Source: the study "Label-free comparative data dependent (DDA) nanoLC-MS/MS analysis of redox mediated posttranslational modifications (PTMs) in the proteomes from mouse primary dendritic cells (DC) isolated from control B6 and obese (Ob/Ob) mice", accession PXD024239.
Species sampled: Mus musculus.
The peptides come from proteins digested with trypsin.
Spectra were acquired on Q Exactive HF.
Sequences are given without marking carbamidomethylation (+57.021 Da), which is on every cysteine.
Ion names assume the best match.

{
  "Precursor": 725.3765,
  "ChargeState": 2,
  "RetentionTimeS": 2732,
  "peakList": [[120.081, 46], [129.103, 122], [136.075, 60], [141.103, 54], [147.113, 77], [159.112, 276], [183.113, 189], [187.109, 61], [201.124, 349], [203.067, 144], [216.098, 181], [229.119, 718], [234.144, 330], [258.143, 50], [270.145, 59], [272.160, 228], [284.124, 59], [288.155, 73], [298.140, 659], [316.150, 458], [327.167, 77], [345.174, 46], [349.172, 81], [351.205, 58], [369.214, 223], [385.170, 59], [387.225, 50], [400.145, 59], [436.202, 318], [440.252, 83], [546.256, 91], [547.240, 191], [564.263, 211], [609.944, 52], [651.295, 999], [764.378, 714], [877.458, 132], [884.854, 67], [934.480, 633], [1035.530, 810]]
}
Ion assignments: y1 +K at 147.113 | y2 +S at 234.144 | y3 +D at 349.172 | y4 +S at 436.202 | y5 +Q at 564.263 | y6 +S at 651.295 | y7 +L at 764.378 | y8 +L at 877.458 | y9 +G at 934.480 | y10 +T at 1035.530 | b2 +LD at 229.119 | b3 +S at 316.150 | y1-H2O at 129.103 | y5-H2O at 546.256 | y5-NH3 at 547.240 | b3-H2O at 298.140 | a2 at 201.124 | a3 at 288.155 | internal SV-CO at 159.112 | internal SV at 187.109 | internal DS at 203.067 | internal SQ at 216.098 | internal VTG at 258.143 | internal TGL at 272.160 | internal SVTG at 345.174
Candidate: LDSVTGLLSQSDSK [99%]
Modifications: none
Calculated mass: 1448.7359 Da
Precursor error: +1.8 ppm
Share of listed intensity explained: 87%
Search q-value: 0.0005
From protein: Myosin-9 (Myh9, Q8VDD5)
Residues: 1282-1295
Species: Mus musculus
Cleavage: one end was not made by the enzyme
Residues whose order the peaks leave open: L1-D2